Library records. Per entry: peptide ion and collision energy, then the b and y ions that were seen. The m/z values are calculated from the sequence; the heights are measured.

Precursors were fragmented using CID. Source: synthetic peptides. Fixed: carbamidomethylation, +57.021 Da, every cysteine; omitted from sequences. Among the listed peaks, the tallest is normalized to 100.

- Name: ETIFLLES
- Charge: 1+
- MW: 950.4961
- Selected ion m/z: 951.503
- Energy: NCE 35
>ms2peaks
m/z 344.182 I 9 <b3>
m/z 461.261 I 4 <y4>
m/z 491.250 I 8 <b4>
m/z 604.334 I 32 <b5>
m/z 608.329 I 13 <y5>
m/z 717.418 I 74 <b6>
m/z 721.413 I 3 <y6>
m/z 846.461 I 100 <b7>

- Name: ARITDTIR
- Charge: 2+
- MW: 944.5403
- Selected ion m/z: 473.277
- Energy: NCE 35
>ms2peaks
m/z 175.119 I 17 <y1>
m/z 228.146 I 6 <b2>
m/z 288.203 I 3 <y2>
m/z 329.680 I 3 <b6++>
m/z 341.230 I 2 <b3>
m/z 359.708 I 2 <y6++>
m/z 389.251 I 100 <y3>
m/z 437.759 I 4 <y7++>
m/z 442.277 I 7 <b4>
m/z 504.278 I 5 <y4>
m/z 557.304 I 96 <b5>
m/z 605.325 I 12 <y5>
m/z 658.352 I 13 <b6>
m/z 718.409 I 23 <y6>
m/z 771.436 I 16 <b7>

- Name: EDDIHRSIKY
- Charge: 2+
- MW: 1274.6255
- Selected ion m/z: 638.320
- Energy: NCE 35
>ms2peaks
m/z 245.077 I 1 <b2>
m/z 310.176 I 18 <y2>
m/z 360.104 I 7 <b3>
m/z 383.678 I 1 <b6++>
m/z 402.230 I 4 <y6++>
m/z 423.260 I 4 <y3>
m/z 427.194 I 7 <b7++>
m/z 458.772 I 19 <y7++>
m/z 473.188 I 4 <b4>
m/z 483.736 I 12 <b8++>
m/z 510.292 I 15 <y4>
m/z 516.285 I 28 <y8++>
m/z 547.783 I 100 <b9++>
m/z 573.799 I 14 <y9++>
m/z 610.247 I 24 <b5>
m/z 666.393 I 11 <y5>
m/z 766.348 I 6 <b6>
m/z 803.452 I 17 <y6>
m/z 853.380 I 6 <b7>
m/z 916.536 I 4 <y7>
m/z 966.464 I 36 <b8>
m/z 1031.563 I 4 <y8>
m/z 1094.559 I 1 <b9>

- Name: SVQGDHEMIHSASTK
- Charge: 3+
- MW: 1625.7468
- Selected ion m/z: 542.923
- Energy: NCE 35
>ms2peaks
m/z 187.108 I 18 <b2>
m/z 315.166 I 18 <b3>
m/z 335.193 I 2 <y3>
m/z 372.188 I 5 <b4>
m/z 406.230 I 5 <y4>
m/z 437.726 I 7 <y8++>
m/z 487.215 I 5 <b5>
m/z 493.262 I 23 <y5>
m/z 502.247 I 7 <y9++>
m/z 567.753 I 14 <b10++>
m/z 570.777 I 20 <y10++>
m/z 611.269 I 5 <b11++>
m/z 628.290 I 7 <y11++>
m/z 630.321 I 18 <y6>
m/z 646.788 I 2 <b12++>
m/z 656.801 I 95 <y12++>
m/z 690.304 I 5 <b13++>
m/z 720.830 I 100 <y13++>
m/z 740.828 I 5 <b14++>
m/z 743.405 I 5 <y7>
m/z 753.316 I 2 <b7>
m/z 770.365 I 2 <y14++>
m/z 874.445 I 5 <y8>
m/z 884.357 I 5 <b8>
m/z 997.441 I 9 <b9>
m/z 1003.488 I 2 <y9>

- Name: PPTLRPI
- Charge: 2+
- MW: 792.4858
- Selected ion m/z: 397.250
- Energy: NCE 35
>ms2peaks
m/z 132.102 I 1 <y1>
m/z 195.113 I 4 <b2>
m/z 229.155 I 3 <y2>
m/z 283.176 I 2 <b5++>
m/z 296.160 I 1 <b3>
m/z 300.197 I 2 <y5++>
m/z 331.703 I 9 <b6++>
m/z 348.724 I 100 <y6++>
m/z 385.256 I 4 <y3>
m/z 498.340 I 6 <y4>
m/z 565.346 I 2 <b5>
m/z 599.388 I 17 <y5>
m/z 662.398 I 3 <b6>
m/z 696.440 I 37 <y6>

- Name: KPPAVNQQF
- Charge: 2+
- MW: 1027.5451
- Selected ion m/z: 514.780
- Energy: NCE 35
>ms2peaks
m/z 166.086 I 24 <y1>
m/z 226.155 I 22 <b2>
m/z 294.145 I 27 <y2>
m/z 304.182 I 3 <b6++>
m/z 323.208 I 3 <b3>
m/z 368.211 I 16 <b7++>
m/z 394.245 I 18 <b4>
m/z 422.203 I 8 <y3>
m/z 432.240 I 95 <b8++>
m/z 493.313 I 100 <b5>
m/z 536.246 I 31 <y4>
m/z 607.356 I 23 <b6>
m/z 635.315 I 12 <y5>
m/z 706.352 I 4 <y6>
m/z 735.415 I 55 <b7>
m/z 803.405 I 16 <y7>
m/z 863.473 I 54 <b8>
m/z 900.457 I 3 <y8>

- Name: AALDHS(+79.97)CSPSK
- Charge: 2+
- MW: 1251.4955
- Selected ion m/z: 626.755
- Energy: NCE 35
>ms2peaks
m/z 234.145 I 2 <y2>
m/z 256.166 I 2 <b3>
m/z 331.198 I 12 <y3>
m/z 371.193 I 5 <b4>
m/z 418.230 I 4 <y4>
m/z 441.662 I 11 <y7++>
m/z 499.176 I 9 <y8++>
m/z 508.251 I 7 <b5>
m/z 553.702 I 2 <b10++>
m/z 555.718 I 22 <y9++>
m/z 578.260 I 100 <y5>
m/z 591.236 I 5 <y10++>
m/z 675.250 I 2 <b6>
m/z 745.259 I 6 <y6>
m/z 835.280 I 2 <b7>
m/z 882.318 I 6 <y7>
m/z 922.312 I 6 <b8>
m/z 997.344 I 3 <y8>
m/z 1106.397 I 1 <b10>
m/z 1110.429 I 1 <y9>